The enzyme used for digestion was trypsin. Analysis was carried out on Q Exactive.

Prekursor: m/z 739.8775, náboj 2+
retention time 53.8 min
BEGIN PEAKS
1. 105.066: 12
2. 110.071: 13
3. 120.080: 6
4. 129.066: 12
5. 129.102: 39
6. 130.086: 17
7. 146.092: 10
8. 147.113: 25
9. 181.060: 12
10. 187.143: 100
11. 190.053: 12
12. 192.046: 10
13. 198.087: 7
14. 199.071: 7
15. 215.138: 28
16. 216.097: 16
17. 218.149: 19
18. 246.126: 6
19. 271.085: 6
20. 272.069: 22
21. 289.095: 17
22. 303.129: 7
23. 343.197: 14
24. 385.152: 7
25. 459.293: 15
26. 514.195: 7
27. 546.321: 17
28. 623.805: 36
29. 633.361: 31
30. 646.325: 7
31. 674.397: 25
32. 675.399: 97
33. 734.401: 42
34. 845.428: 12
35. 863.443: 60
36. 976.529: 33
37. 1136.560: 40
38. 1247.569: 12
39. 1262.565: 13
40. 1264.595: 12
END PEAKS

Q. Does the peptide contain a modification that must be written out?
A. Yes. The peptide carries the following: carbamidomethylation on C4.

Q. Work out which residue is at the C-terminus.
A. K, lysine.

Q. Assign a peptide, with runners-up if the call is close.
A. TIQC(cam)IETSSGAIAK (confident, 99%)

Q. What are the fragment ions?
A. {"a2": 187.143, "y9": 863.443, "y8": 734.401, "y11": 1136.560, "y1-H2O": 129.102, "y12-H2O^2": 623.805, "y10": 976.529, "y7": 633.361, "b2": 215.138, "y1": 147.113, "y2": 218.149, "y1-NH3": 130.086, "y6": 546.321, "QC(cam) internal": 289.095, "SGA internal": 216.097, "y5": 459.293, "b3": 343.197, "y9-H2O": 845.428, "GA internal": 129.066, "SGA-H2O internal": 198.087, "SSGA internal": 303.129}

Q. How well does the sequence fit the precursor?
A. The calculated m/z is 739.8796, so the error is -2.8 ppm.